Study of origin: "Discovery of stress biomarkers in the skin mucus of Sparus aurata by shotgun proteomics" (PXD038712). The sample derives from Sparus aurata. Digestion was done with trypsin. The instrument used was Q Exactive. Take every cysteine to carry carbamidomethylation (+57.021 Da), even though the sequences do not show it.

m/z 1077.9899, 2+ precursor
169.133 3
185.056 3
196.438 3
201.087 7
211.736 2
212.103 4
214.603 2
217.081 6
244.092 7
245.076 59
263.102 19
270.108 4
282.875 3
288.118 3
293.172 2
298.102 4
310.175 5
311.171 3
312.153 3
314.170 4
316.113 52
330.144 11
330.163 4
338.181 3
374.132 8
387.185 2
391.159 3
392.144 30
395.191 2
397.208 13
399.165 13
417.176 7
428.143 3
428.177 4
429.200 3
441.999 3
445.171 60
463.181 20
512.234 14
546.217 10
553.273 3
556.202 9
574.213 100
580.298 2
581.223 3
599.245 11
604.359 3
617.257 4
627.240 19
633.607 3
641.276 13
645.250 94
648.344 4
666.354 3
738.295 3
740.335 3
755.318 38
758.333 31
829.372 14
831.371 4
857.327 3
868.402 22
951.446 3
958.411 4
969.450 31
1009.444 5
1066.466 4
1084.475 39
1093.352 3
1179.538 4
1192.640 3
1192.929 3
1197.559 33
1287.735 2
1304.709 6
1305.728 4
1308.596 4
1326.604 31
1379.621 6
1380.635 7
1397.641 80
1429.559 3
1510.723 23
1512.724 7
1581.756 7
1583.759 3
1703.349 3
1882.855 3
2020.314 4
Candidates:
1) [Gln->pyro-Glu]-QAFDEAIAELDTLNEDSYK | 99%
PTMs: cyclisation to pyroglutamate on the N-terminus; Chemical formula: C94H139N21O37; Monoisotopic mass: 2153.9641 Da; Error: +0.5 ppm; Intensity explained: 86%; Cleavages seen: 15 of 18; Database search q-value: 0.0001; Protein match: Tyrosine 3-monooxygenase/tryptophan 5-monooxygenase activation protein beta (YWHAB, A0A671UQC4); Precursor neutral mass: 2153.965 Da; Residues whose order the peaks leave open: Q1-F3, Y18-K19
Matched peaks: [(310.175, "y2+ +YK"), (397.208, "y3+ +S"), (512.234, "y4+ +D"), (641.276, "y5+ +E"), (755.318, "y6+ +N"), (868.402, "y7+ +L"), (969.450, "y8+ +T"), (1084.475, "y9+ +D"), (1197.559, "y10+ +L"), (1326.604, "y11+ +E"), (1397.641, "y12+ +A"), (1510.723, "y13+ +I"), (1581.756, "y14+ +A"), (330.144, "b3+ +[Gln->pyro-Glu]-QAF"), (445.171, "b4+ +D"), (574.213, "b5+ +E"), (645.250, "b6+ +A"), (758.333, "b7+ +I"), (829.372, "b8+ +A"), (958.411, "b9+ +E"), (738.295, "y6-NH3+"), (951.446, "y8-H2O+"), (1066.466, "y9-H2O+"), (1308.596, "y11-H2O+"), (1379.621, "y12-H2O+"), (428.143, "b4-NH3+"), (556.202, "b5-H2O+"), (627.240, "b6-H2O+"), (417.176, "a4+"), (546.217, "a5+"), (617.257, "a6+"), (201.087, "int(EA)"), (217.081, "int(DT)"), (244.092, "int(NE)"), (245.076, "int(DE)"), (263.102, "int(FD)"), (298.102, "int(DEA-H2O)"), (312.153, "int(LDT-H2O)"), (314.170, "int(EAI)"), (316.113, "int(DEA)"), (330.163, "int(LDT)"), (374.132, "int(FDE-H2O)"), (392.144, "int(FDE)"), (429.200, "int(DEAI)"), (463.181, "int(AFDE)"), (1380.635, "y12-H2O+ isotope")]